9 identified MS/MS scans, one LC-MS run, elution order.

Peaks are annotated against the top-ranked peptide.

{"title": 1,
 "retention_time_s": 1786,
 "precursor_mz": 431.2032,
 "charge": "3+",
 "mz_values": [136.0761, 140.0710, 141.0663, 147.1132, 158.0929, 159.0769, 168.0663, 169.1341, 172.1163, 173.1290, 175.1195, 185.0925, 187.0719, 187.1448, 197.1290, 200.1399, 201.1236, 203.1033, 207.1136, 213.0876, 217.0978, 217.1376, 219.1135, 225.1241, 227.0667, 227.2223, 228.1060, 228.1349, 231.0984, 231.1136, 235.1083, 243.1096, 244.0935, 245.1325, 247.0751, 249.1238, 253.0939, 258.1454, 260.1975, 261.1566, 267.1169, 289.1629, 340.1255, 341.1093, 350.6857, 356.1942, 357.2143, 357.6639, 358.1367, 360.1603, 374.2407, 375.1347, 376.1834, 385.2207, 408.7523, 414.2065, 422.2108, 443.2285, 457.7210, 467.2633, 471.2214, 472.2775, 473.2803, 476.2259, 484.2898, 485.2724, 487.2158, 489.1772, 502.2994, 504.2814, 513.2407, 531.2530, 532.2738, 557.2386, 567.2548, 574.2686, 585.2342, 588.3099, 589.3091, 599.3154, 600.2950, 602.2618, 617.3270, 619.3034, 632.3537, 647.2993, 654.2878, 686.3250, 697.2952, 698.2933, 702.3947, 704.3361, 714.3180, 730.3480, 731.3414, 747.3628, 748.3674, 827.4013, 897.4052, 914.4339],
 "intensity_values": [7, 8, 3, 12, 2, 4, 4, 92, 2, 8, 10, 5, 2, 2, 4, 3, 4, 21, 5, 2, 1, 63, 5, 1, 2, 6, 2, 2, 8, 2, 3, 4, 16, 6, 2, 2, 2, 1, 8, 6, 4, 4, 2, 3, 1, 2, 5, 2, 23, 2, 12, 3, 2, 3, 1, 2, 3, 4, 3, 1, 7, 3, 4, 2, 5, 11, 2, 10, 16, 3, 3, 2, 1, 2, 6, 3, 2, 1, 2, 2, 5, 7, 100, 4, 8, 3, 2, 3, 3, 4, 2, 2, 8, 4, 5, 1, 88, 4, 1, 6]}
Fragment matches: 147.1132: y1 | 261.1566: y2 | 376.1834: y3 | 513.2407: y4 | 714.3180: y6 | 357.6639: y6^2 | 827.4013: y7 | 414.2065: y7^2 | 914.4339: y8 | 457.7210: y8^2 | 531.2530: y9^2 | 231.0984: b2 | 697.2952: y6-17 | 897.4052: y8-17 | 213.0876: b2-18 | 360.1603: b3-18 | 203.1033: a2
What it could be: {"TEFSLNSHDNK": "fairly high"}
Modified residues: none; Calculated mass: 1290.5840 Da; Precursor error: +2.9 ppm; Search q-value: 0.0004; Protein: Uncharacterized protein col6a3 isoform X1 (col6a3, A0AC58GGD6); Protein positions: 12060-12070; Species: Danio rerio
Likely interfering peptide: LMDQNLK (2+, m/z 431.23): 245.1325: b2 | 260.1975: y2 | 374.2407: y3 | 502.2994: y4 | 602.2618: b5 | 617.3270: y5 | 748.3674: y6

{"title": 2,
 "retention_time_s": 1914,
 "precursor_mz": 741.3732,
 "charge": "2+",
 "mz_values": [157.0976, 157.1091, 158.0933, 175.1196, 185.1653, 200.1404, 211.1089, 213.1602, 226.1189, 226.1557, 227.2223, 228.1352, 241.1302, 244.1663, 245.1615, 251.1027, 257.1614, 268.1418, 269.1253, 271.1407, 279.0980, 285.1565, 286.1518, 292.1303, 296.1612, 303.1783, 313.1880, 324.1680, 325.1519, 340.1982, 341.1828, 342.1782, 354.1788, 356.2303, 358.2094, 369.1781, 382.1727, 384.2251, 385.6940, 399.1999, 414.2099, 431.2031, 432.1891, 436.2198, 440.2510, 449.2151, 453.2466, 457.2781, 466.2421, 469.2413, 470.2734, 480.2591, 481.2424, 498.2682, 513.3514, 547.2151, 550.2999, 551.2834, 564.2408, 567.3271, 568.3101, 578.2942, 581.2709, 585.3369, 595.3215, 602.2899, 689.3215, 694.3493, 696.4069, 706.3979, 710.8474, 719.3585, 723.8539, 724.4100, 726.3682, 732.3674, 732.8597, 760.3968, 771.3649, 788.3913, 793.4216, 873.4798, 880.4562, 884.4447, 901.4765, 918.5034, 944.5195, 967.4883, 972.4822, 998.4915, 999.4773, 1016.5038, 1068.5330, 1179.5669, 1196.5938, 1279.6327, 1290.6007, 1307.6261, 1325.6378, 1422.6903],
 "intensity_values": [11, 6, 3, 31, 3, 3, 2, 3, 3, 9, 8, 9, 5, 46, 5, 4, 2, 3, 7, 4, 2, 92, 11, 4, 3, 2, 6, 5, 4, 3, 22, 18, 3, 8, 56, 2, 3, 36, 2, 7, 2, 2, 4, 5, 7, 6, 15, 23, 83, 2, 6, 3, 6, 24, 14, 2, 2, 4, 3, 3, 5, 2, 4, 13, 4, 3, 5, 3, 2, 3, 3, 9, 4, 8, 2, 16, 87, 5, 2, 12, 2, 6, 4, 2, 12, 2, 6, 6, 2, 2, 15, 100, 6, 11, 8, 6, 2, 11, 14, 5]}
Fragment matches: 175.1196: y1 | 303.1783: y2 | 466.2421: y3 | 581.2709: y4 | 694.3493: y5 | 793.4216: y6 | 880.4562: y7 | 967.4883: y8 | 1068.5330: y9 | 1196.5938: y10 | 1325.6378: y11 | 286.1518: b2 | 414.2099: b3 | 602.2899: b5 | 689.3215: b6 | 788.3913: b7 | 901.4765: b8 | 1016.5038: b9 | 1179.5669: b10 | 1307.6261: b11 | 157.1091: y1-18 | 158.0933: y1-17 | 449.2151: y3-17 | 564.2408: y4-17 | 268.1418: b2-18 | 269.1253: b2-17 | 771.3649: b7-17 | 385.6940: b7-18^2 | 884.4447: b8-17 | 998.4915: b9-18 | 999.4773: b9-17 | 1290.6007: b11-17 | 760.3968: a7 | 873.4798: a8 | 1279.6327: a11 | 732.3674: p-18^2 | 732.8597: p-17^2 | 185.1653: internal VI-28 | 213.1602: internal VI | 251.1027: internal DY-28 | 279.0980: internal DY | 292.1303: internal YQ
What it could be: {"REQTSSVIDYQR": "high"}
Modified residues: none; Calculated mass: 1480.7270 Da; Precursor error: +3.3 ppm; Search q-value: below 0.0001; Protein: Annexin (anxa2a, Q804G9); Protein positions: 177-188; Species: Danio rerio

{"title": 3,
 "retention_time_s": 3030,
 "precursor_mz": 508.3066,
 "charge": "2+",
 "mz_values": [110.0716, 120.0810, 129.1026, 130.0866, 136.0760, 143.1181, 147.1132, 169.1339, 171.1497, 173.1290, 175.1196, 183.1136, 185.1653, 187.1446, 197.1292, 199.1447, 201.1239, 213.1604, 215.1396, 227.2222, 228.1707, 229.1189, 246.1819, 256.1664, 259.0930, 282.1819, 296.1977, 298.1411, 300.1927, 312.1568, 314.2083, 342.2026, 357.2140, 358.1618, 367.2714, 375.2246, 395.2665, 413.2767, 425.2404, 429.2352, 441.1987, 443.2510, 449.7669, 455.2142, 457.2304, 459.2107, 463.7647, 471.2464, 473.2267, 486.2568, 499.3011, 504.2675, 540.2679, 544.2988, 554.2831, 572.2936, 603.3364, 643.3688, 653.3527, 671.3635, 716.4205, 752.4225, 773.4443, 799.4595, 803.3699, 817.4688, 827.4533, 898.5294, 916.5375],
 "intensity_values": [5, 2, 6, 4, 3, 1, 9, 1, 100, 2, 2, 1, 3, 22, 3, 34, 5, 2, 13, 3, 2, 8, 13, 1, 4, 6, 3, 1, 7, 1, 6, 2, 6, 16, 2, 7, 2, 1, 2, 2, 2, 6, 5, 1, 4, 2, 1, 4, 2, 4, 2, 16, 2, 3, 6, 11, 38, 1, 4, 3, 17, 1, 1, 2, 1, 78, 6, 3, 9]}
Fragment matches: 147.1132: y1 | 246.1819: y2 | 375.2246: y3 | 504.2675: y4 | 603.3364: y5 | 716.4205: y6 | 817.4688: y7 | 916.5375: y8 | 199.1447: b2 | 300.1927: b3 | 413.2767: b4 | 129.1026: y1-18 | 130.0866: y1-17 | 228.1707: y2-18 | 357.2140: y3-18 | 486.2568: y4-18 | 799.4595: y7-18 | 898.5294: y8-18 | 449.7669: y8-18^2 | 282.1819: b3-18 | 395.2665: b4-18 | 752.4225: b7-18 | 171.1497: a2 | 499.3011: p-18^2 | 173.1290: internal VT-28 | 183.1136: internal VT-18 | 185.1653: internal IV-28 | 187.1446: internal TI-28 | 197.1292: internal TI-18 | 201.1239: internal VT | 213.1604: internal IV | 215.1396: internal TI | 229.1189: internal VE | 259.0930: internal EE | 296.1977: internal VTI-18 | 314.2083: internal VTI | 342.2026: internal IVE | 358.1618: internal VEE | 443.2510: internal TIVE | 457.2304: internal VEEV | 471.2464: internal IVEE
What it could be: {"VVTIVEEVK": "high"}
Modified residues: none; Calculated mass: 1014.5961 Da; Precursor error: +2.5 ppm; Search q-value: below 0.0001; Protein: Keratin 91 (krt91, Q6DHB6); Protein positions: 443-451; Species: Danio rerio

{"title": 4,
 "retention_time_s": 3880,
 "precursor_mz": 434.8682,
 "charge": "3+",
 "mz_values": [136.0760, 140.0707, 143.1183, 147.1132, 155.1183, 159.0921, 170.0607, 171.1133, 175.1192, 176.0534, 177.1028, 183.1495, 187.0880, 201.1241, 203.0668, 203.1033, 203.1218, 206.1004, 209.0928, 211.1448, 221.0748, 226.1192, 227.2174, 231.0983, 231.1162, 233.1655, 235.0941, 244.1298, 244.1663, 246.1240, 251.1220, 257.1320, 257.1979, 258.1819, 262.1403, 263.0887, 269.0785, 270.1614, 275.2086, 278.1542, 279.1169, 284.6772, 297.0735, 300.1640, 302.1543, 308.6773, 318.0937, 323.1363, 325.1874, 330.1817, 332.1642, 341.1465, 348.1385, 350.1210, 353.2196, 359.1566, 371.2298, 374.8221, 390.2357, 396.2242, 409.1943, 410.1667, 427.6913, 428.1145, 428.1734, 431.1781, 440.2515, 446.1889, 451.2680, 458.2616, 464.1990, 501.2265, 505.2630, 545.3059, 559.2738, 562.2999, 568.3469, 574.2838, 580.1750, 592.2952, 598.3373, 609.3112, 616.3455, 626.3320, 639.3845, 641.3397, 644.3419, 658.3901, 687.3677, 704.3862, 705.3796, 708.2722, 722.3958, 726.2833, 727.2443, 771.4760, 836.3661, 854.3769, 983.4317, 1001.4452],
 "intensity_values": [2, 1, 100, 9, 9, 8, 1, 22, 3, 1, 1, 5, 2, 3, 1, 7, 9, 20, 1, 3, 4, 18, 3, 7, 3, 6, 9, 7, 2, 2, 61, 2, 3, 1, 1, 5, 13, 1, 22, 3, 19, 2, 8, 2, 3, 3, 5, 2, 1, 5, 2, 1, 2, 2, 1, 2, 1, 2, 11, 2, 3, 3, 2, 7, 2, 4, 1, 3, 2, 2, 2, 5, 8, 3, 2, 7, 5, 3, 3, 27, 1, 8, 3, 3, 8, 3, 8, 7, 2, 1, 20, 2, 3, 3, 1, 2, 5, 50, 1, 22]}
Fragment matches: 147.1132: y1 | 275.2086: y2 | 390.2357: y3 | 505.2630: y4 | 592.2952: y5 | 705.3796: y6 | 854.3769: y7 | 427.6913: y7^2 | 1001.4452: y8 | 501.2265: y8^2 | 171.1133: b2 | 302.1543: b3 | 257.1979: y2-18 | 258.1819: y2-17 | 244.1298: y4-18^2 | 574.2838: y5-18 | 687.3677: y6-18 | 836.3661: y7-18 | 983.4317: y8-18 | 143.1183: a2 | 201.1241: internal LS | 203.0668: internal SD | 203.1218: internal VM-28 | 231.1162: internal VM | 235.0941: internal C[+45.9877]L-28 | 251.1220: internal MF-28 | 263.0887: internal C[+45.9877]L | 269.0785: internal FC[+45.9877]-28 | 279.1169: internal MF | 297.0735: internal FC[+45.9877] | 318.0937: internal SDD | 350.1210: internal C[+45.9877]LS | 359.1566: internal DDK | 428.1145: internal MFC[+45.9877] | 431.1781: internal LSDD | 446.1889: internal SDDK
What it could be: {"AVMFC[+45.9877]LSDDKK": "fairly high"}
Protein: Cofilin-1 (cfl1, Q6TH32); Protein positions: 36-46; Species: Danio rerio

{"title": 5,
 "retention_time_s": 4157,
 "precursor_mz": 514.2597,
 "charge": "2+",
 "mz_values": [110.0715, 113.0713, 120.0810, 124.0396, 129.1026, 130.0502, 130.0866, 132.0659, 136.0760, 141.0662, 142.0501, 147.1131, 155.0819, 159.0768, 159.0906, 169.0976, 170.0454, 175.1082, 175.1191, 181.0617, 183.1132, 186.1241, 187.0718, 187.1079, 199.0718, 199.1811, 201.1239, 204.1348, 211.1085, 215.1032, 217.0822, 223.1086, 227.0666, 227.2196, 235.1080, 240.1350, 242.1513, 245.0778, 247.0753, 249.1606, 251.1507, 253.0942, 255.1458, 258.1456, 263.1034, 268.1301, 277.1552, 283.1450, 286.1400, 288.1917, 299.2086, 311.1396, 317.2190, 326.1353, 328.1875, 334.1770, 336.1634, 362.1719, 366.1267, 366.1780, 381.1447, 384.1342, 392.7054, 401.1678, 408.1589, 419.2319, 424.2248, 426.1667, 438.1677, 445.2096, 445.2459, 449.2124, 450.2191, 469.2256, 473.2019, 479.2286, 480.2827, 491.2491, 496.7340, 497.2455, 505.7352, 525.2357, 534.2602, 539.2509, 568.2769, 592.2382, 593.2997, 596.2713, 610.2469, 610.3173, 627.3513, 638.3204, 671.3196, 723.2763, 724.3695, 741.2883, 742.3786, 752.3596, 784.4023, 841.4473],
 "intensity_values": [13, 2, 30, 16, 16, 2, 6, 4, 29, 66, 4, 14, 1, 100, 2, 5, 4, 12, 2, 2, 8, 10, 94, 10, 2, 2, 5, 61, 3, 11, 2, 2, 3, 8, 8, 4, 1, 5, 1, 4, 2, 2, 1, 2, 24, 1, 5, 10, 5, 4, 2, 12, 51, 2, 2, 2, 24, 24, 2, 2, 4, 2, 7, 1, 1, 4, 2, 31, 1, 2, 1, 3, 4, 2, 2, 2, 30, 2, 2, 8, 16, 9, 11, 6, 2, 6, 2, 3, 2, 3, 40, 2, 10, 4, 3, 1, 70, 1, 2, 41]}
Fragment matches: 147.1131: y1 | 204.1348: y2 | 317.2190: y3 | 480.2827: y4 | 627.3513: y5 | 742.3786: y6 | 841.4473: y7 | 187.0718: b2 | 286.1400: b3 | 401.1678: b4 | 129.1026: y1-18 | 130.0866: y1-17 | 186.1241: y2-18 | 187.1079: y2-17 | 299.2086: y3-18 | 724.3695: y6-18 | 268.1301: b3-18 | 159.0768: a2 | 258.1456: a3 | 215.1032: internal VD | 235.1080: internal DF-28 | 249.1606: internal YL-28 | 263.1034: internal DF | 277.1552: internal YL | 283.1450: internal FY-28 | 311.1396: internal FY | 334.1770: internal YLG | 362.1719: internal VDF | 424.2248: internal FYL | 426.1667: internal DFY | 525.2357: internal VDFY | 539.2509: internal DFYL | 120.0810: imm F | 136.0760: imm Y
What it could be: {"GEVDFYLGK": "high"}
Modified residues: none; Calculated mass: 1026.5022 Da; Precursor error: +2.6 ppm; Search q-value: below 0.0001; Protein: Large ribosomal subunit protein eL33 (rpl35a, Q6DGM0); Protein positions: 37-45; Species: Danio rerio

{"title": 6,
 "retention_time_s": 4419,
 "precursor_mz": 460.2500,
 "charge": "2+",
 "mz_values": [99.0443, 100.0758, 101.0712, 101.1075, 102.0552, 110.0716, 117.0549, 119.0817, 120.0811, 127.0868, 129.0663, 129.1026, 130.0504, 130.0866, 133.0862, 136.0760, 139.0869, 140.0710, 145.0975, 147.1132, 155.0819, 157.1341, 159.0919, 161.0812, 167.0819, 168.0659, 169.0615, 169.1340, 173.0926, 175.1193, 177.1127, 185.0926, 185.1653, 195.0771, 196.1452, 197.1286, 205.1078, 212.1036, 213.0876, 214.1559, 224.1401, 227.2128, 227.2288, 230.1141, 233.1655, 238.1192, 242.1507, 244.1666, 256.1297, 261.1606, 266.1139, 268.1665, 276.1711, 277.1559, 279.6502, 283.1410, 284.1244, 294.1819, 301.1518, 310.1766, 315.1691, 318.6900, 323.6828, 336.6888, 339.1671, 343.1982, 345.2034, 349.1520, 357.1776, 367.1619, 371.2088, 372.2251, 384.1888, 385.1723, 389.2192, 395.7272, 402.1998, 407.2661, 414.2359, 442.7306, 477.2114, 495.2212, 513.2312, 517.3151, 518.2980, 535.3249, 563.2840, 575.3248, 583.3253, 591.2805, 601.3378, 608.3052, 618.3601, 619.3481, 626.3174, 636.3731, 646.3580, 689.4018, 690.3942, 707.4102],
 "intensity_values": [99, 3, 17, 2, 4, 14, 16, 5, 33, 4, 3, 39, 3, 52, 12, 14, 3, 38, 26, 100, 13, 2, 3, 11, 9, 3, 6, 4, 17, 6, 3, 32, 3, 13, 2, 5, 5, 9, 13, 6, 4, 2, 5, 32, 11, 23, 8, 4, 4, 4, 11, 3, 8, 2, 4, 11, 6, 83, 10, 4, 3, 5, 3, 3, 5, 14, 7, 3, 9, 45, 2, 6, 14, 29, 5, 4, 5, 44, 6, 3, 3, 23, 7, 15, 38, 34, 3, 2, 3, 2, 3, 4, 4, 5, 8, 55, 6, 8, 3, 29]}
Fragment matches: 147.1132: y1 | 294.1819: y2 | 407.2661: y3 | 535.3249: y4 | 268.1665: y4^2 | 636.3731: y5 | 318.6900: y5^2 | 707.4102: y6 | 213.0876: b2 | 284.1244: b3 | 385.1723: b4 | 513.2312: b5 | 626.3174: b6 | 129.1026: y1-18 | 130.0866: y1-17 | 276.1711: y2-18 | 277.1559: y2-17 | 517.3151: y4-18 | 518.2980: y4-17 | 618.3601: y5-18 | 619.3481: y5-17 | 310.1766: y5-17^2 | 689.4018: y6-18 | 345.2034: y6-18^2 | 395.7272: y7-18^2 | 195.0771: b2-18 | 266.1139: b3-18 | 367.1619: b4-18 | 495.2212: b5-18 | 608.3052: b6-18 | 185.0926: a2 | 256.1297: a3 | 357.1776: a4 | 145.0975: internal TA-28 | 155.0819: internal TA-18 | 173.0926: internal TA | 212.1036: internal TQ-18 | 214.1559: internal QL-28 | 230.1141: internal TQ | 233.1655: internal LF-28 | 242.1507: internal QL | 261.1606: internal LF | 283.1410: internal ATQ-18 | 301.1518: internal ATQ | 343.1982: internal TQL | 389.2192: internal QLF | 402.1998: internal TATQ | 414.2359: internal ATQL | 101.0712: imm Q | 101.1075: imm K | 120.0811: imm F
What it could be: {"(pyro)-QTATQLFK": "high"}
Modified residues: cyclisation to pyroglutamate on the N-terminus; Calculated mass: 918.4811 Da; Precursor error: +4.7 ppm; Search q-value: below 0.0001; Protein: 60S ribosomal protein L7a (rpl7a, Q6PBZ1); Protein positions: 90-97; Species: Danio rerio

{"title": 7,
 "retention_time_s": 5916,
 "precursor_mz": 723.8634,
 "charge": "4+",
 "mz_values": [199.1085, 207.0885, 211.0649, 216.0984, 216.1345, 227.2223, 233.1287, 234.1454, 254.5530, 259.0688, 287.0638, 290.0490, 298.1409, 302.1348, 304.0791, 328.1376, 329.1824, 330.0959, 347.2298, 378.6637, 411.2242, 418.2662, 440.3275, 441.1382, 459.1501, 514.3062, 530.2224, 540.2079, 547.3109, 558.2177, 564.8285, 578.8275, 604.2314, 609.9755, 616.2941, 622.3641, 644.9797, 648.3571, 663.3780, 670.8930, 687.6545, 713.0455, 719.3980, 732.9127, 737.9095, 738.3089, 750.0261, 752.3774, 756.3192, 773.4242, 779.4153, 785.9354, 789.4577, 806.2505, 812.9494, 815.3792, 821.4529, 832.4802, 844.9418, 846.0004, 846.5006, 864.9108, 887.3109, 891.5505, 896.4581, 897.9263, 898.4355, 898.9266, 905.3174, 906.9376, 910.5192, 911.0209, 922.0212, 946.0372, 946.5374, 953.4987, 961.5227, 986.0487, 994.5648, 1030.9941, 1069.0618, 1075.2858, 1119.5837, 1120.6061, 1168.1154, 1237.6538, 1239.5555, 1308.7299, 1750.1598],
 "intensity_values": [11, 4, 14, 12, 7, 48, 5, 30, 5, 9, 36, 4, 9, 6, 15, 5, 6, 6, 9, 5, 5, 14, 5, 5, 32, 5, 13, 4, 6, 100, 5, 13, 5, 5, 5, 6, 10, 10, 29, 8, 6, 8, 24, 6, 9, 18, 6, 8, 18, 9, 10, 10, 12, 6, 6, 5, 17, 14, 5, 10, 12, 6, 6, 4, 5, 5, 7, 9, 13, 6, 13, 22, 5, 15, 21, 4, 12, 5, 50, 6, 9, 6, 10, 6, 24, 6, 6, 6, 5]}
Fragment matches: 234.1454: y2 | 347.2298: y3 | 418.2662: y4 | 547.3109: y5 | 648.3571: y6 | 719.3980: y7 | 832.4802: y8 | 961.5227: y9 | 1308.7299: y12 | 732.9127: y13^2 | 789.4577: y14^2 | 846.0004: y15^2 | 910.5192: y16^2 | 946.0372: y17^2 | 994.5648: y18^2 | 663.3780: y18^3 | 1069.0618: y19^2 | 713.0455: y19^3 | 1119.5837: y20^2 | 1168.1154: y21^2 | 287.0638: b2 | 459.1501: b4 | 558.2177: b5 | 328.1376: b6^2 | 756.3192: b7 | 378.6637: b7^2 | 905.3174: b8 | 897.9263: b16^2 | 1030.9941: b18^2 | 687.6545: b18^3 | 216.1345: y2-18 | 986.0487: y18-17^2 | 441.1382: b4-18 | 540.2079: b5-18 | 738.3089: b7-18 | 887.3109: b8-18 | 259.0688: a2 | 530.2224: a5 | 199.1085: internal PT | 298.1409: internal PAE | 302.1348: internal ATE | 411.2242: internal PAEL | 846.5006: y15^2 13C | 898.4355: b16^2 13C | 911.0209: y16^2 13C | 946.5374: y17^2 13C
What it could be: {"HC[+45.9877]TAVPTC[+45.9877]PAELLRPIHEIATEAISK": "fairly high"}
Protein: Vitellogenin 5 precursor (vtg5, A0A8M1N6R0); Protein positions: 446-471; Species: Danio rerio

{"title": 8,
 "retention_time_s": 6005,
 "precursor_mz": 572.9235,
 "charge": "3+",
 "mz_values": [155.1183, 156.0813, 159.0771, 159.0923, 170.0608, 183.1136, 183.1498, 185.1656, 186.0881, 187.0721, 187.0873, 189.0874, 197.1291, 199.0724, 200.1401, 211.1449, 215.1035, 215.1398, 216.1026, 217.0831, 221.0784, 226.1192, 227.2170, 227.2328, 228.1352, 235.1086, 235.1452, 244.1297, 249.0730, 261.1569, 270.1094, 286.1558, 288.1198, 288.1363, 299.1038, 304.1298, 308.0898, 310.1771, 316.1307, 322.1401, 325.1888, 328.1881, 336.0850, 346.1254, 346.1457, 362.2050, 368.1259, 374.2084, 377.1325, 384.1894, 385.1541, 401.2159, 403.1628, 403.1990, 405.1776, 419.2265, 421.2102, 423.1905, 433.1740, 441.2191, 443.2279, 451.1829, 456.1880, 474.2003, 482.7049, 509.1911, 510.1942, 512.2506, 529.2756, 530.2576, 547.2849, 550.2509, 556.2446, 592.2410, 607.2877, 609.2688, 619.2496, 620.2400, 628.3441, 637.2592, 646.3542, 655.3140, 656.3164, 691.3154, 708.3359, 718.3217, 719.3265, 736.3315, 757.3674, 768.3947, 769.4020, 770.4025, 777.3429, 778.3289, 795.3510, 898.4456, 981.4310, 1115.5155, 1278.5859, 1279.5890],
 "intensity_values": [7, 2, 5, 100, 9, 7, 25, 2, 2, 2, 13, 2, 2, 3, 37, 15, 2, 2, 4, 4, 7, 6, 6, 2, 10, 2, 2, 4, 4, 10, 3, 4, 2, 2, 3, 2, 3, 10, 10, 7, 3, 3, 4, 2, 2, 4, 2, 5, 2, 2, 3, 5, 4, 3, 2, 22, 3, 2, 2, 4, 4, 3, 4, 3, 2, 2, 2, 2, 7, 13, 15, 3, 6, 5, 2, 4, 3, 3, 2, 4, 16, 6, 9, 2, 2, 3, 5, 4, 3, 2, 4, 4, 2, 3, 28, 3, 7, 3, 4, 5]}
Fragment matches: 261.1569: y2 | 362.2050: y3 | 419.2265: y4 | 547.2849: y5 | 646.3542: y6 | 795.3510: y7 | 981.4310: y8 | 316.1307: b2 | 403.1628: b3 | 474.2003: b4 | 637.2592: b5 | 736.3315: b6 | 244.1297: y2-17 | 401.2159: y4-18 | 529.2756: y5-18 | 530.2576: y5-17 | 628.3441: y6-18 | 777.3429: y7-18 | 778.3289: y7-17 | 482.7049: y8-17^2 | 385.1541: b3-18 | 456.1880: b4-18 | 619.2496: b5-18 | 718.3217: b6-18 | 288.1363: a2 | 609.2688: a5 | 708.3359: a6 | 159.0771: internal SA | 186.0881: internal QG | 189.0874: internal ES-28 | 199.0724: internal ES-18 | 217.0831: internal ES | 221.0784: internal C[+45.9877]V-28 | 235.1086: internal AY | 249.0730: internal C[+45.9877]V | 270.1094: internal ESA-18 | 286.1558: internal VW | 288.1198: internal ESA | 304.1298: internal SAY-18 | 308.0898: internal WC[+45.9877]-28 | 322.1401: internal SAY | 336.0850: internal WC[+45.9877] | 377.1325: internal C[+45.9877]VQ | 421.2102: internal SAYV | 451.1829: internal ESAY | 159.0923: imm W
What it could be: {"WESAYVWC[+45.9877]VQGTNK": "fairly high"}
Protein: Zygote arrest protein 1 (zar1, Q7T3T8); Protein positions: 244-257; Species: Danio rerio
Likely interfering peptide: NLPIYSEEIVDMYK (3+, m/z 571.95): 228.1352: b2 | 310.1771: y2 | 325.1888: b3 | 441.2191: y3 | 556.2446: y4 | 655.3140: y5 | 768.3947: y6

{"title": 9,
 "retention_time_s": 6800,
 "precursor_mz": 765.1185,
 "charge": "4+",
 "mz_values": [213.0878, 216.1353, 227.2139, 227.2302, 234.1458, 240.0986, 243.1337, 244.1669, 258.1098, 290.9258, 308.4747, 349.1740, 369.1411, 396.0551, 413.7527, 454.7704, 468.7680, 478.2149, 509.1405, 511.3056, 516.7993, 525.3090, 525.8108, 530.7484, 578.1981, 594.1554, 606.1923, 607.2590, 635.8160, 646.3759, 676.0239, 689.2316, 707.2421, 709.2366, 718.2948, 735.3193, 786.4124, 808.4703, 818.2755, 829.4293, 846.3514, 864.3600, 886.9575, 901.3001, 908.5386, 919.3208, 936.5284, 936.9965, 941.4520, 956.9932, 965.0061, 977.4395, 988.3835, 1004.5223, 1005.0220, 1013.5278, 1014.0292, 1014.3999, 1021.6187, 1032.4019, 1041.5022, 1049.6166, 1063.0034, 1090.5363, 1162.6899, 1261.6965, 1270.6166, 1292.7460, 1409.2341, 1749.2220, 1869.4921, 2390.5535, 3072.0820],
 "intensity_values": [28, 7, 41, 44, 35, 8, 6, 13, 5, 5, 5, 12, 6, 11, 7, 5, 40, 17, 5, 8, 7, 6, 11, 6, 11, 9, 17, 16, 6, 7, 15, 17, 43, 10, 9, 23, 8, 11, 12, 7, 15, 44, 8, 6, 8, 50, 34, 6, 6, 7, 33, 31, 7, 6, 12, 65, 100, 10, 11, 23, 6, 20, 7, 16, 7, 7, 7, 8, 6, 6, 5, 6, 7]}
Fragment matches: 234.1458: y2 | 349.1740: y3 | 478.2149: y4 | 607.2590: y5 | 735.3193: y6 | 864.3600: y7 | 977.4395: y8 | 1090.5363: y9 | 886.9575: y15^2 | 965.0061: y17^2 | 1013.5278: y18^2 | 676.0239: y18^3 | 594.1554: b5 | 707.2421: b6 | 919.3208: b8 | 1032.4019: b9 | 216.1353: y2-18 | 718.2948: y6-17 | 846.3514: y7-18 | 1004.5223: y18-18^2 | 1005.0220: y18-17^2 | 689.2316: b6-18 | 901.3001: b8-18 | 1014.3999: b9-18 | 213.0878: internal PD | 240.0986: internal EQ-18 | 243.1337: internal IE | 258.1098: internal EQ | 396.0551: internal PC[+45.9877]C[+45.9877] | 509.1405: internal PC[+45.9877]C[+45.9877]L | 606.1923: internal PPC[+45.9877]C[+45.9877]L | 1014.0292: y18^2 13C
What it could be: {"TPPC[+45.9877]C[+45.9877]LPDIPGVTRPSLQIIEQEEDSK": "fairly high"}
Protein: Eukaryotic translation initiation factor 4E-binding protein 3 (eif4ebp3, Q5U3D2); Protein positions: 65-91; Species: Danio rerio

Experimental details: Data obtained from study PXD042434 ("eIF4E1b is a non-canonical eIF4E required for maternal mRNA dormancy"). Sample source (organism): Danio rerio. The study asks how the germline-specific cap-binding protein eIF4E1b stores and represses maternal mRNAs in zebrafish. Interaction partners were identified by anti-GFP immunoprecipitation with mass spectrometry from oocytes and embryos expressing GFP-tagged eIF4E1b or eIF4E1c, with wild-type lysates as bead controls. TMT proteomics of embryo stages and proteomics of mutant gonads were also performed. Digestion of the proteins employed trypsin. Peptide fragmentation: HCD.